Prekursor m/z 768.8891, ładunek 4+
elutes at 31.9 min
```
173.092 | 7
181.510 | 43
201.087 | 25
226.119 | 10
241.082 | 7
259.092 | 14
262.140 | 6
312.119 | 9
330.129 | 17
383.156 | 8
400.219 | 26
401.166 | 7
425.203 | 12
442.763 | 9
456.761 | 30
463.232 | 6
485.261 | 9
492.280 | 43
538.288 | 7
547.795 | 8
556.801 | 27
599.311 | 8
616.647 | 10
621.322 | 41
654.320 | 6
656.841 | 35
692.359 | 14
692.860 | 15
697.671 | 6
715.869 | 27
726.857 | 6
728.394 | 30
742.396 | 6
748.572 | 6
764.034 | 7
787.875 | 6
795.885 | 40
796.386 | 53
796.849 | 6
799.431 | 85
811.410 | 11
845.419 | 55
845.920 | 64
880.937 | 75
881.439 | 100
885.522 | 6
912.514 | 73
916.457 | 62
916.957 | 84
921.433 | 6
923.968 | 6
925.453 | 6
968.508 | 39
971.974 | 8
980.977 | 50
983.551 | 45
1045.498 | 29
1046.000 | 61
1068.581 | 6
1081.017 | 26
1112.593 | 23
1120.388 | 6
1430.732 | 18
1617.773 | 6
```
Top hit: VRIETEALAEEAAVC(+57.02)PEHVPAVYLYDK
Assignment confidence: high
Other possibilities: none found
PTMs: carbamidomethylation on C15
Molecular formula: C137H214N34O44S
Theoretical neutral mass: 3071.5274 Da
Error: -0.0 ppm
Cleavages seen: 14 of 26
Organism: Chlamydomonas reinhardtii
Order not fixed by the main ion series: V1-E6, P16-V19, P20-Y23, D26-K27
Marked peaks: y2 at 262.140, y3 at 425.203, y4 at 538.288, y8 at 968.508, y12 at 1430.732, y12²⁺ at 715.869, y13²⁺ at 795.885, y14²⁺ at 845.419, y15²⁺ at 880.937, y16²⁺ at 916.457, y17²⁺ at 980.977, y17³⁺ at 654.320, y18²⁺ at 1045.498, y19²⁺ at 1081.017, b6 at 728.394, b7 at 799.431, b7²⁺ at 400.219, b8 at 912.514, b8²⁺ at 456.761, b9 at 983.551, b9²⁺ at 492.280, b10 at 1112.593, b10²⁺ at 556.801, b11²⁺ at 621.322, b12²⁺ at 656.841, b13²⁺ at 692.359, y17-H2O²⁺ at 971.974, b10-H2O²⁺ at 547.795, internal EA-CO at 173.092, internal EA at 201.087, internal EE-H2O at 241.082, internal EE at 259.092, internal AEE-H2O at 312.119, internal AEE at 330.129, internal AEEA at 401.166, internal PEHV at 463.232, b13²⁺ iso1 at 692.860, y13²⁺ iso1 at 796.386, y14²⁺ iso1 at 845.920, y15²⁺ iso1 at 881.439, y16²⁺ iso1 at 916.957, y18²⁺ iso1 at 1046.000

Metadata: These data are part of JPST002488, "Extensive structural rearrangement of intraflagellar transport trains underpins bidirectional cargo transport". The sample was sourced from Chlamydomonas reinhardtii. Recorded for this sample: strain: CC-4422 (dhc1b-3, mt+); genotype: dhc1b-3 temperature-sensitive dynein-2 heavy chain mutant; material: cilia; treatment: 34 °C for 10 hours, in situ DSSO cross-linking; medium: Tris-acetate-phosphate (TAP); extract: DSSO cross-linked peptides, size exclusion chromatography fraction; fraction: SEC A4. Digestion was done with trypsin. What were the spectra measured on? Orbitrap Eclipse.